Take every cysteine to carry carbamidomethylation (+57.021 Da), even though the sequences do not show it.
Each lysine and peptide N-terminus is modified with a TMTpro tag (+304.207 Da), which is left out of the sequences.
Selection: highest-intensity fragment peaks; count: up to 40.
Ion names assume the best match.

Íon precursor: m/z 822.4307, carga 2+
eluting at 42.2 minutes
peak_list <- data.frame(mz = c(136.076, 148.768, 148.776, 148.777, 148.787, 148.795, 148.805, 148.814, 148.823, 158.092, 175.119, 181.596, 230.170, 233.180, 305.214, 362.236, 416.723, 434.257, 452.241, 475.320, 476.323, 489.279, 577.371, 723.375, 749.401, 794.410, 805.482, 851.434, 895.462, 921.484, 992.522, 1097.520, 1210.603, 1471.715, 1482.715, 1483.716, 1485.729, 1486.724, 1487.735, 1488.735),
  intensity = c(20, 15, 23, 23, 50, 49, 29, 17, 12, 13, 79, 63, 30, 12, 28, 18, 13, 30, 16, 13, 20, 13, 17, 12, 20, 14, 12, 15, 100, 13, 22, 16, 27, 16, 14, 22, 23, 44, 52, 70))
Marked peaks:
175.119  y1
489.279  y4
723.375  y6
794.410  y7
895.462  y8
1097.520  y10
1210.603  y11
434.257  b1
749.401  b4
921.484  b6
992.522  b7
158.092  y1-NH3
136.076  imm(Y)
305.214  whole tag
First choice: ELSDTAAYQSVR 0.99
Error: -1.1 ppm; Explained intensity: 37%; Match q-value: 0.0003; Precursor neutral mass: 1642.847 Da

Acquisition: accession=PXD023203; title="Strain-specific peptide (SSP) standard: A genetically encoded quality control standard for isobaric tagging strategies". The specimen is from Mus musculus. Experimental condition: material: liver; mixed channels: liver from 8 mouse strains (129S1/SvImJ, A/J, C57BL/6J, CAST/EiJ, NOD/ShiLtJ, NZO/HlLtJ, PWK/PhJ, WSB/EiJ). Digest: trypsin. MS instrument: Orbitrap Eclipse | fragmentation: HCD.